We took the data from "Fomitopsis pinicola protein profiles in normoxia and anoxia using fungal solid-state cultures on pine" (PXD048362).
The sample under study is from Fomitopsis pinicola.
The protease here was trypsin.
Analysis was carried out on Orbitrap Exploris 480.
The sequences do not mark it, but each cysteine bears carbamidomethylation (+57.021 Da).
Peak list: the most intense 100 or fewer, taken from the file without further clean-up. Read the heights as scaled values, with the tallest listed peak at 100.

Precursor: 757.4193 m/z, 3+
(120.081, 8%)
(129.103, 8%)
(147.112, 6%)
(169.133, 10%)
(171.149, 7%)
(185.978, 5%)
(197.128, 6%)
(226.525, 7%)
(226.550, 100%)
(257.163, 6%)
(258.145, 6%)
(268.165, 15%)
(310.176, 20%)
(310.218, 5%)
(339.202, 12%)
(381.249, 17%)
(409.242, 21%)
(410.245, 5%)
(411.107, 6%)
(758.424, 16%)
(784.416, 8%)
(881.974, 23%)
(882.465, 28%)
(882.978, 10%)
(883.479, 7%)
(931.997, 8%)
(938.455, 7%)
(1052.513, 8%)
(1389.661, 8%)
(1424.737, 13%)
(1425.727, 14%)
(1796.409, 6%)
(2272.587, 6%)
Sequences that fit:
1) [Gln->pyro-Glu]-QVVVVPVAAPFKDYASEIVQK	90%
Elemental formula: C107H168N24O30 | Intensity explained: 40% | Bond coverage: 7 of 20 | Source protein: Probable threonine--tRNA ligase, cytoplasmic (FOMPIDRAFT_1026618, S8F2H6) | Neutral mass: 2269.236 Da | Stretches of unproven order: Q1-V3, P6-A9, P10-K12, D13-A15, S16-Q20
Assignments: 120.081: Imm-F; 129.103: y1-H2O; 147.112: y1; 258.145: y2-NH3; 268.165: internal PVA; 310.176: b3; 339.202: internal PVAA; 381.249: a4; 409.242: b4; 410.245: b4 13C; 784.416: b15(2+); 881.974: y16(2+); 1052.513: y9; 1424.737: y12